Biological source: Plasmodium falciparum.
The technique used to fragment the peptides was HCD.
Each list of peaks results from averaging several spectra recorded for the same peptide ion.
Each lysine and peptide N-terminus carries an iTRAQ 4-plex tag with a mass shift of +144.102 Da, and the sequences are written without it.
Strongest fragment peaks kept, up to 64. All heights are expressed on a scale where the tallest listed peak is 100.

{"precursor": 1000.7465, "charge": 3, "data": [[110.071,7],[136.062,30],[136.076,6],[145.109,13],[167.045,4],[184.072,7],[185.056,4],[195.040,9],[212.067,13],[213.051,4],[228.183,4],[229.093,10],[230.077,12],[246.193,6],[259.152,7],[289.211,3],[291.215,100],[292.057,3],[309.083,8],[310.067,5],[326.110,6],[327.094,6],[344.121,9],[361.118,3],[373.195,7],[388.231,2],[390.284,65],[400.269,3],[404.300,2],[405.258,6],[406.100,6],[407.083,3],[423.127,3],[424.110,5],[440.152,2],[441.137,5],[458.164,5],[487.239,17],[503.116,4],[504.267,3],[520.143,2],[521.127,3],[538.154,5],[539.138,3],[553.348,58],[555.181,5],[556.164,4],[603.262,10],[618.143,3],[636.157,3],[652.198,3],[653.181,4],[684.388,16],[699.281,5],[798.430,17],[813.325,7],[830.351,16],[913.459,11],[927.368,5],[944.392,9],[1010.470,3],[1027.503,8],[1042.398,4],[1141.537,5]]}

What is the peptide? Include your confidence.
NNNDNNNDNNDNNDNNNDNMYVK, probability 0.99

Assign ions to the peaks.
y1 at 291.215 | y2 at 390.284 | y3 at 553.348 | y5 at 798.430 | b3 at 487.239 | y4 at 684.388 | b6 at 830.351 | intact tag at 145.109 | int(ND) at 230.077 | y6 at 913.459 | int(NN) at 229.093 | b7 at 944.392 | int(NND) at 344.121 | y7 at 1027.503 | b1 at 259.152 | b6-NH3 at 813.325 | b2 at 373.195 | imm(Y) at 136.076 | y8 at 1141.537 | b5-NH3 at 699.281 | int(NNDN) at 458.164 | b7-NH3 at 927.368 | b8-NH3 at 1042.398 | int(DNM) at 361.118 | y7-NH3 at 1010.470

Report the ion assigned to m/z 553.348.
The m/z 553.348 peak is y3, meaning the last 3 residues (YVK), charge 1+.

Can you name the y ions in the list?
y1, y2, y3, y4, y5, y6, y7 and y8.

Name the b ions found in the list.
b1, b2, b3, b6 and b7.